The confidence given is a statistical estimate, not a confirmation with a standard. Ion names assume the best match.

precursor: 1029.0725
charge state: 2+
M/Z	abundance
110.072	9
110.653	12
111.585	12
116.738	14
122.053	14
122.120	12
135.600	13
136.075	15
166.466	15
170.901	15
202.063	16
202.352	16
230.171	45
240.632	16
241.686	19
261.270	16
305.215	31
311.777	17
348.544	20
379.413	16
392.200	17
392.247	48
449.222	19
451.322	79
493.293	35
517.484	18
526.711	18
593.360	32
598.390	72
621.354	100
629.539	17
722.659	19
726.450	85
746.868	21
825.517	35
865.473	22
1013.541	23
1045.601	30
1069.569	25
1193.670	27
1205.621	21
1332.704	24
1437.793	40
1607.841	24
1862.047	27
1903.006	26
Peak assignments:
m/z 451.322: y1 +K[+304.2071]
m/z 598.390: y2 +F
m/z 726.450: y4 +GA
m/z 825.517: y5 +V
m/z 1045.601: y7 +GY
m/z 392.247: b1 +[+304.2071]-S
m/z 493.293: b2 +T
m/z 621.354: b3 +Q
m/z 865.473: b5 +PF
m/z 1069.569: b7 +FG
m/z 593.360: a3
m/z 392.200: internal-PFF
m/z 449.222: internal-PFFG
m/z 136.075: imm(Y)
m/z 305.215: tag ion
Peptide candidates:
1) [+304.2071]-STQPFFGYVGAFK[+304.2071] | confident
Mods: a TMTpro tag on the N-terminus and a TMTpro tag on K13
Formula: C87[13C]14H147N17[15N]4O24
Calculated mass: 2056.1279 Da
Mass error: +1.2 ppm
Share of listed intensity explained: 52%
Cleavages seen: 10 of 12
Cleavage: one end was not made by the enzyme
Residues whose order the peaks leave open: P4-F5, G10-A11

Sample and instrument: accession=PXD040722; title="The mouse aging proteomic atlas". Sample: Mus musculus. Recorded for this sample: strain: C57BL/6J; genotype: wild type; mixed in run: ages 6, 15, 24 and 30 months. The protein sample was treated with trypsin for digestion. Instrument used: Orbitrap Fusion Lumos.